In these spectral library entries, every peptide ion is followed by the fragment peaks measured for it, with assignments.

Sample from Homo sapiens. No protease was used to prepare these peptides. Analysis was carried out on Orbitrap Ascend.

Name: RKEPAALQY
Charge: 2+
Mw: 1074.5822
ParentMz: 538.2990
Mz: [110.07,121.01,121.02,121.02,121.04,121.05,121.05,121.06,129.10,136.08,157.13,165.05,176.11,182.08,239.15,240.13,242.15,243.13,247.11,285.20,292.13,293.11,310.14,332.64,334.22,382.22,382.71,395.20,409.20,414.25,425.75,438.76,463.74,473.72,480.74,480.77,482.73,489.74,520.74,554.34,563.10,582.34,625.38,653.37,693.37,699.38,710.46,716.38,738.46,764.41,766.46,781.43,783.48,794.40,795.40,806.46,866.52,877.49,890.47,894.52,962.55,989.40,1058.56,1075.63]
int: [23,20,23,27,47,27,25,19,62,117,20,57,19,142,45,22,42,27,42,21,182,164,69,23,20,21,31,31,50,36,23,58,23,30,25,20,30,28,20,20,20,77,108,303,37,40,24,26,371,128,568,195,122,22,37,26,90,140,31,433,209,58,126,1000]
label: [null,null,null,null,null,null,null,null,null,"Y immonium",null,null,null,"y1",null,"PAA internal",null,null,null,"b2","y2-H2O","y2-NH3","y2",null,null,null,null,null,null,"b3",null,"b8-H2O++",null,null,null,null,null,null,null,"a5",null,"b5","a6","b6",null,null,null,null,"a7",null,"b7",null,null,null,null,null,"a8","b8-NH3",null,"b8",null,null,null,null]
Estimated probability: 99%